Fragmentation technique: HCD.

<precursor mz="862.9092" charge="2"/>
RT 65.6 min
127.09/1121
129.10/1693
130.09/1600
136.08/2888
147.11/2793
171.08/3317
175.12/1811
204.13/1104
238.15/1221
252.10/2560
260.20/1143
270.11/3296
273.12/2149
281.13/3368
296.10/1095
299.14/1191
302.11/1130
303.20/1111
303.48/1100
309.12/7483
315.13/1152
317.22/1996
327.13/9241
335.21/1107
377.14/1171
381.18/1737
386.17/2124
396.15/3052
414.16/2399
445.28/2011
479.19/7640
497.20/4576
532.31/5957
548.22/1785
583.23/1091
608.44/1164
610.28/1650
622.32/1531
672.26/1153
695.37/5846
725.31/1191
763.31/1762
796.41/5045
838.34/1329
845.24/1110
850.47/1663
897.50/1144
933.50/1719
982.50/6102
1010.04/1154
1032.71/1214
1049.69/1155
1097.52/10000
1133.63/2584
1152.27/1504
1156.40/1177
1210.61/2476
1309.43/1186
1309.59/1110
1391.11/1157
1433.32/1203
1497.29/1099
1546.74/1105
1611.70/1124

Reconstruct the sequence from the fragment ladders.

The uncharged mass of the precursor at m/z 862.9092 (2+) is 1723.804 Da.

y ladder from the C-terminus, baseline water + proton = 19.018:
y1 147.11: +128.09 = K
y2 260.20: +113.09 = L/I
y3 317.22: +57.02 = G
y4 445.28: +128.06 = Q
y5 532.31: +87.03 = S
y6 695.37: +163.06 = Y
y7 796.41: +101.04 = T
y8 982.50: +186.09 = W
y9 1097.52: +115.02 = D
y10 1210.61: +113.09 = L/I
Remaining mass between the last y ion and MH+: 514.20 = an open gap

b series, N-terminal residue first, counted from a proton (1.007):
b? 270.11: +269.10 = an open gap
b? 327.13: +57.02 = G
b? 414.16: +87.03 = S

Across the two ladders, b 414.16 to the complement of y 1210.61: 101.05 = T

Reading, N- to C-terminus: {269.10}GSTLDWTYSQGLK (unresolved stretches are given as masses). Any L could be I.

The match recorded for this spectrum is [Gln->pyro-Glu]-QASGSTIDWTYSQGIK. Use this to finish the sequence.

269.10: [Gln->pyro-Glu]-QAS, 269.101 by calculation
Total: 1723.805 Da calculated, 1723.804 Da from the precursor.

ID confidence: secure
Marked peaks: 129.10: y_1-H2O+; 130.09: y_1-NH3+; 136.08: imm Y; 147.11: y_1+; 252.10: b_3-H2O+; 260.20: y_2+; 270.11: b_3+; 273.12: int(SQG); 299.14: a_4+; 302.11: int(DW); 309.12: b_4-H2O+; 317.22: y_3+; 327.13: b_4+; 386.17: a_5+; 396.15: b_5-H2O+; 414.16: b_5+; 445.28: y_4+; 497.20: b_6-H2O+; 532.31: y_5+; 610.28: b_7-H2O+; 695.37: y_6+; 725.31: b_8-H2O+; 796.41: y_7+; 982.50: y_8+; 1097.52: y_9+; 1210.61: y_10+